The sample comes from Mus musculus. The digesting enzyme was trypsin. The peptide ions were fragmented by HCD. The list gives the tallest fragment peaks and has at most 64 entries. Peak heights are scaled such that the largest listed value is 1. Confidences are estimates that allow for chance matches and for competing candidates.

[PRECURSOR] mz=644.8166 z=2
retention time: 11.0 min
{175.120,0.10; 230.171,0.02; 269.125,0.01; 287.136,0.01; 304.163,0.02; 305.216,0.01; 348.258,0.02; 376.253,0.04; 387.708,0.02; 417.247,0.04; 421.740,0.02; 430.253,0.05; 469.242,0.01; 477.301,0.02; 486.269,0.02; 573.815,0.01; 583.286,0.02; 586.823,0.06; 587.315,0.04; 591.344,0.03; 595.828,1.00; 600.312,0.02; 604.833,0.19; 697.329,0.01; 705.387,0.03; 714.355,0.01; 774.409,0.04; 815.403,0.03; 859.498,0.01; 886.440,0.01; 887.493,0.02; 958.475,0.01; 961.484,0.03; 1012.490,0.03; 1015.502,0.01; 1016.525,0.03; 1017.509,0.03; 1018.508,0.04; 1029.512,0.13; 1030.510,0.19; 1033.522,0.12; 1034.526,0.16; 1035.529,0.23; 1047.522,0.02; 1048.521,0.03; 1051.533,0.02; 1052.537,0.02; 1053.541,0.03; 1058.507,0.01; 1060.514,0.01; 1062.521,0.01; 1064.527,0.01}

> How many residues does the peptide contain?
It has 8 residues.

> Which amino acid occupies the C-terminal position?
R, that is, arginine.

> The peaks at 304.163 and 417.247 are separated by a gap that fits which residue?
The gap comes to 113.084. The residue that fits is leucine or isoleucine (L/I), residue mass 113.084.

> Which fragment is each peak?
y1 +R	175.12
y2 +E	304.16
y3 +L	417.25
b1 +[+304.2071]-A	376.25
b2 +T	477.30
b3 +N	591.34
b4 +N	705.39
y2-17	287.14
y4-98	486.27
y5-98	600.31
y6-98	714.36
y7-98	815.40
b5-98	774.41
b6-98	887.49
a1	348.26
p-98(2+)	595.83
tag ion	305.22

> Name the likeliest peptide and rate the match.
[+304.2071]-ATNNS[+79.9663]LER
Estimated confidence: 0.99

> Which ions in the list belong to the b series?
b1, b2, b3 and b4.

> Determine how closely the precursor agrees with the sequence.
The deviation from the calculated m/z of 644.8145 is +3.2 ppm.

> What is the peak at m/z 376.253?
m/z 376.253 is due to b1, that is, the first residue (A), charge 1+.